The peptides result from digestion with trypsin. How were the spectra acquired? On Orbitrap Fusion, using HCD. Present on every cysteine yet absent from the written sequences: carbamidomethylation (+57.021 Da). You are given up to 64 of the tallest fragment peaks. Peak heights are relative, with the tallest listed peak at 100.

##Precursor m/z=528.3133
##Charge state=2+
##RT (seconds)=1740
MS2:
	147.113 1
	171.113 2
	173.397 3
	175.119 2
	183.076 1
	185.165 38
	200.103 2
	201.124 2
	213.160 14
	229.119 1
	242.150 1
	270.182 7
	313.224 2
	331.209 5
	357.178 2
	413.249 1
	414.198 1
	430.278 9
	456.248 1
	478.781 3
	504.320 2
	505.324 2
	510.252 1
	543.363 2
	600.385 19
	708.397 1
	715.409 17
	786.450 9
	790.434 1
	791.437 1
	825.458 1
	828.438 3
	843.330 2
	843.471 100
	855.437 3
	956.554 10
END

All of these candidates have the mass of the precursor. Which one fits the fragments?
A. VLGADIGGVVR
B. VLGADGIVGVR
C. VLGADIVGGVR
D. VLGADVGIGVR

Candidate B, VLGADGIVGVR. b and y ion matches: 11 for A, 13 for B, 11 for C and 11 for D.

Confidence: firm, 99%
Annotated peaks: 171.113 (internal-LG), 175.119 (y1+), 185.165 (a2+), 213.160 (b2+), 242.150 (internal-LGA), 270.182 (b3+), 331.209 (y3+), 357.178 (internal-LGAD), 413.249 (y4-NH3+), 430.278 (y4+), 456.248 (b5+), 478.781 (y10++), 543.363 (y5+), 600.385 (y6+), 715.409 (y7+), 786.450 (y8+), 825.458 (y9-H2O+), 843.471 (y9+), 956.554 (y10+)